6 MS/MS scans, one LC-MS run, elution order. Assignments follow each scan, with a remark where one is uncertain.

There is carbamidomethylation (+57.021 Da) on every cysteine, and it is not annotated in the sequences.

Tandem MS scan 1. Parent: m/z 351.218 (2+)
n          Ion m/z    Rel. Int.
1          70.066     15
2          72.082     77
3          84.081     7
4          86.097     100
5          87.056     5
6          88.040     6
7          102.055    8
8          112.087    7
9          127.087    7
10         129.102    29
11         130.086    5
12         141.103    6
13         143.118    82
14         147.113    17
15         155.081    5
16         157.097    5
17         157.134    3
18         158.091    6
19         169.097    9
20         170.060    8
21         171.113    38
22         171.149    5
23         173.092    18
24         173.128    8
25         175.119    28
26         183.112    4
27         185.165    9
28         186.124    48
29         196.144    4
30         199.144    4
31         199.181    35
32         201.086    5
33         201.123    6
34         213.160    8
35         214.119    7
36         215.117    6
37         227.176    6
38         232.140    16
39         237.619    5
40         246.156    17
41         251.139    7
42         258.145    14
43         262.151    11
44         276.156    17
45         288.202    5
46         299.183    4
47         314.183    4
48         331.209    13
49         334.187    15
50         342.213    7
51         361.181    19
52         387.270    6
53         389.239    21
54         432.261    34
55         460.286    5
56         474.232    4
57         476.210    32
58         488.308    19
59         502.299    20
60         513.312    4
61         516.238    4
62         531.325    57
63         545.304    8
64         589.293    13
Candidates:
- AVVTVGR, 0.90
Theoretical neutral mass: 700.4232 Da; Backbone bonds with an ion: 5 of 6
Peak assignments:
  175.119 y1
  232.140 y2
  331.209 y3
  432.261 y4
  531.325 y5
  171.113 b2
  158.091 y1-NH3
  215.117 y2-NH3
  314.183 y3-NH3
  513.312 y5-H2O
  143.118 a2
  342.213 precursor-H2O^2+
  258.145 internal TVG
  72.082 imm V
  112.087 imm R-NH3

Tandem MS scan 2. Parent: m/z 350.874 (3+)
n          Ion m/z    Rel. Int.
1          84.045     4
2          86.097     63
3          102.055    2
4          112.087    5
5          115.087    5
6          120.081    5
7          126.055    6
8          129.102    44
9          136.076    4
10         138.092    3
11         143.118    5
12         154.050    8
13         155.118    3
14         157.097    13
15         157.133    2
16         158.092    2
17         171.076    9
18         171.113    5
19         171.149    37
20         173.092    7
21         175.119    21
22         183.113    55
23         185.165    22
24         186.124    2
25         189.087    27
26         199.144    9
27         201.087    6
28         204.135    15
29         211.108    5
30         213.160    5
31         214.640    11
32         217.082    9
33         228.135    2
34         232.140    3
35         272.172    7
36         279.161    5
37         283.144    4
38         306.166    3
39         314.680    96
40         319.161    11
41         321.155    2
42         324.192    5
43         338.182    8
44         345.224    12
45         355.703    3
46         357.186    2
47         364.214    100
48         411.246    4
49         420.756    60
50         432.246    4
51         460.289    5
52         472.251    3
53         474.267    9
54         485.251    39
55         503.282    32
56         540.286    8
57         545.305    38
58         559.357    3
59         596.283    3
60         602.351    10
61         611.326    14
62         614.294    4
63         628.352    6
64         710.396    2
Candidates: no confident match

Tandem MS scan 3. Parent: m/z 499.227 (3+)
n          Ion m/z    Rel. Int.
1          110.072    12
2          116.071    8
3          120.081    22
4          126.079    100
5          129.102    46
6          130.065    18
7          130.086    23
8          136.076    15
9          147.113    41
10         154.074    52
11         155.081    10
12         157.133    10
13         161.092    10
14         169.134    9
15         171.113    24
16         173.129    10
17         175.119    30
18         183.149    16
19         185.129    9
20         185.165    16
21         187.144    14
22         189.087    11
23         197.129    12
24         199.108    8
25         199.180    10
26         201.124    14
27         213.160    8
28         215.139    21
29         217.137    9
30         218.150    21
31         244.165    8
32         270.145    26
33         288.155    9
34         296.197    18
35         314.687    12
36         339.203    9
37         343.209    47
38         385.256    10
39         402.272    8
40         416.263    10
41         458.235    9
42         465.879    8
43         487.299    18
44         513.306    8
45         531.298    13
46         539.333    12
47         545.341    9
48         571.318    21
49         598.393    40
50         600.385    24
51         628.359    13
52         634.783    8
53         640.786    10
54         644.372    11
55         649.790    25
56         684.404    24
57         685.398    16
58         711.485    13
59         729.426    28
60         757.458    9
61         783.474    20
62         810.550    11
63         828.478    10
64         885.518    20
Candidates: none found

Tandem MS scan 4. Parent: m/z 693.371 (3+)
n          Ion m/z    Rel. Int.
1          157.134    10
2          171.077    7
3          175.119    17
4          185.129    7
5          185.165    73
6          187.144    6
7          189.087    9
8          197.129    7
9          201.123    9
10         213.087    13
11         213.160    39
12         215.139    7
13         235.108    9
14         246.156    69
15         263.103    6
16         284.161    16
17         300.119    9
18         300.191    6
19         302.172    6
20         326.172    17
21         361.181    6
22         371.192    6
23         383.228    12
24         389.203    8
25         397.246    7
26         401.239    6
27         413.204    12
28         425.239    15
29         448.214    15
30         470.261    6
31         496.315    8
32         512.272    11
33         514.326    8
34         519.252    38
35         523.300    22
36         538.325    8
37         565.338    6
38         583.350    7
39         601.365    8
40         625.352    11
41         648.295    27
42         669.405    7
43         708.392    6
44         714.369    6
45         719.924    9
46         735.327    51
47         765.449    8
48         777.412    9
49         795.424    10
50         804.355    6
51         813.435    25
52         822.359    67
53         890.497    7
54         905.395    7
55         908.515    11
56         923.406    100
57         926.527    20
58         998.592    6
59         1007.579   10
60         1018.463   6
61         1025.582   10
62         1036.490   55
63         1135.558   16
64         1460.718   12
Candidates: unknown

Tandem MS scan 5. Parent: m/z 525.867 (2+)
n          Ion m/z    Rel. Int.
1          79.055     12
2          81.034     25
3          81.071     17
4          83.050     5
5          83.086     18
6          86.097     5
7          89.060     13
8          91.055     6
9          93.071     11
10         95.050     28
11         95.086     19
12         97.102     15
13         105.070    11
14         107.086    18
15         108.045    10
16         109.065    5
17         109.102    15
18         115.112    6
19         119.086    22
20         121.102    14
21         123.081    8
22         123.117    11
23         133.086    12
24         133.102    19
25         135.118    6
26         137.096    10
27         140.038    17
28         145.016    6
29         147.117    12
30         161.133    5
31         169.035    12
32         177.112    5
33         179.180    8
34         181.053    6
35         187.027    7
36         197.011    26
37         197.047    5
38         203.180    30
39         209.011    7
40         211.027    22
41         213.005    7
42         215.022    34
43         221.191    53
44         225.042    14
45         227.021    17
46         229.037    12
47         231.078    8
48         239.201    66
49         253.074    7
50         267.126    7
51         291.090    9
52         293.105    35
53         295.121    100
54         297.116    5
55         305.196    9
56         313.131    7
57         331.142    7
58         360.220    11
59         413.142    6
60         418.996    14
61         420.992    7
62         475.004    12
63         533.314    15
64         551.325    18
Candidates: unknown

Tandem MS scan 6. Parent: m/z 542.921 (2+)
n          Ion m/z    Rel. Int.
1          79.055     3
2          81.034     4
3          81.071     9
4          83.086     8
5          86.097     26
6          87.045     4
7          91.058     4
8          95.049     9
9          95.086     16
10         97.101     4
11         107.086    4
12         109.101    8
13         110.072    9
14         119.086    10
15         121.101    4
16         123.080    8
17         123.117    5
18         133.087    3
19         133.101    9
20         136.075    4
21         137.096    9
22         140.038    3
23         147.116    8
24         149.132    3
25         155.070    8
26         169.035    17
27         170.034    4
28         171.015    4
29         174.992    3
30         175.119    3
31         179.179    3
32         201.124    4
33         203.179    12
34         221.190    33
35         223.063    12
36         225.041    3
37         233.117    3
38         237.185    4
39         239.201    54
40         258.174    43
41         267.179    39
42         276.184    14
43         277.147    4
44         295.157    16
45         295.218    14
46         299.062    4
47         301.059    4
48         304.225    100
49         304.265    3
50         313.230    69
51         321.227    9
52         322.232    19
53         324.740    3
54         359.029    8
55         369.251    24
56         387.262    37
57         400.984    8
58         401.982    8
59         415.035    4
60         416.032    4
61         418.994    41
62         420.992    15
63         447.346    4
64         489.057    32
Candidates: none found

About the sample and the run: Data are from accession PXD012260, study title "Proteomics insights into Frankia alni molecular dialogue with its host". This sample is of Frankia alni ACN14a origin. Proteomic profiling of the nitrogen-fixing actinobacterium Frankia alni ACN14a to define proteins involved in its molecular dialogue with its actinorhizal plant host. Sample conditions: strain: ACN14a. The peptides come from proteins digested with trypsin. Instrument of acquisition: Q Exactive.